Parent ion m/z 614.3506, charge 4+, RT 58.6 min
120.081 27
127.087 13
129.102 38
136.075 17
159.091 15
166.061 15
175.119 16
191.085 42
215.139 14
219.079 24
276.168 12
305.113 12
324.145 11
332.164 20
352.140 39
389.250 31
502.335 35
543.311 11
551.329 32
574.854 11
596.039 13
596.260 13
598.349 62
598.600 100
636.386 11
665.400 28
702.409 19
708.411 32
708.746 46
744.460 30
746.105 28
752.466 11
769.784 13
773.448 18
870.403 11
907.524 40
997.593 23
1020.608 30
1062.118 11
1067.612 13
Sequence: M(+15.99)AIESAGFKLNKKLYELIITR
How sure: almost certain, 99%
Chemical formula: C112H188N28O31S | Monoisotopic mass: 2453.3716 Da | Precursor mass error: +0.7 ppm | Bond coverage: 14 of 20 | Protein: Calpain-1 catalytic subunit (CAPN1, P07384) | Residues: 642-662 | Protein's organism: Homo sapiens | Neutral mass: 2453.373 Da
Fragment assignments:
120.08 → imm(F)
136.08 → imm(Y)
175.12 → y1
191.09 → a2
215.14 → internal IT
219.08 → b2
276.17 → y2
332.16 → b3
389.25 → y3
502.34 → y4
574.85 → y9²⁺
598.35 → precursor-CH4SO⁴⁺
598.60 → precursor-CH4SO⁴⁺ isotope
636.39 → y16³⁺
665.40 → y17³⁺
708.41 → y18³⁺
708.75 → y18³⁺ isotope
744.46 → y6
746.11 → y19³⁺
752.47 → y12²⁺
769.78 → y20³⁺
907.52 → y7
997.59 → y17²⁺
1020.61 → y8
1062.12 → y18²⁺

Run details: Sample: Homo sapiens. Digestion protease: trypsin. Dissociation method: HCD.